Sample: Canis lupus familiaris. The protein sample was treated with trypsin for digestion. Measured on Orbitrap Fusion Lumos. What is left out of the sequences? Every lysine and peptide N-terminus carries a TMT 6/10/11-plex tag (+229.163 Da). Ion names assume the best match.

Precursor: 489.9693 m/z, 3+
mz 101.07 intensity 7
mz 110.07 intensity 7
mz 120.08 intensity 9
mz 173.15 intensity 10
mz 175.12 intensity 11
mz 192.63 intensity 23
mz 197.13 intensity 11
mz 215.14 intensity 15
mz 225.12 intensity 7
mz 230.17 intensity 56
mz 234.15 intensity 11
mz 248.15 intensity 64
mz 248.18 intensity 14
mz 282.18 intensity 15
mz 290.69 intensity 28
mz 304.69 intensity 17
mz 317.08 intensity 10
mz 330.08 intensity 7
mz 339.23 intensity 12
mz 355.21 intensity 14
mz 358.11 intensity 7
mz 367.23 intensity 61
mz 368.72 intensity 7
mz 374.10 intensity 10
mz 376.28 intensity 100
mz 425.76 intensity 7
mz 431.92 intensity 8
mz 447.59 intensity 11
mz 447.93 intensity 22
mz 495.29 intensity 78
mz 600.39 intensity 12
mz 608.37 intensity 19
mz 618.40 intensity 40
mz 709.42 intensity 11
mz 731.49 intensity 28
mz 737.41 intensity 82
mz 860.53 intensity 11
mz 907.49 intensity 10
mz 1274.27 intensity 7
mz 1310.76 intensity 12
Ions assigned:
- y1 +K, 376.28
- y3 +EL, 618.40
- y4 +L, 731.49
- y5 +E, 860.53
- b1 +H, 367.23
- b2 +Q, 495.29
- b2++, 248.15
- b3 +L, 608.37
- b3++, 304.69
- b4 +E, 737.41
- b5++ +L, 425.76
- y3-H2O, 600.39
- a1, 339.23
- a4, 709.42
- imm(Q), 101.07
- imm(H), 110.07
- tag ion, 230.17
Candidates, best first:
1) HQLELELK	95%
Modified residues: only the fixed ones
Chemical formula: C61[13C]8H116N14[15N]2O18
Theoretical neutral mass: 1466.8863 Da
Precursor mass error: -0.1 ppm
Matched intensity: 69%
Cleavages seen: 6 of 7
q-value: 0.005
Stretches of unproven order: E6-L7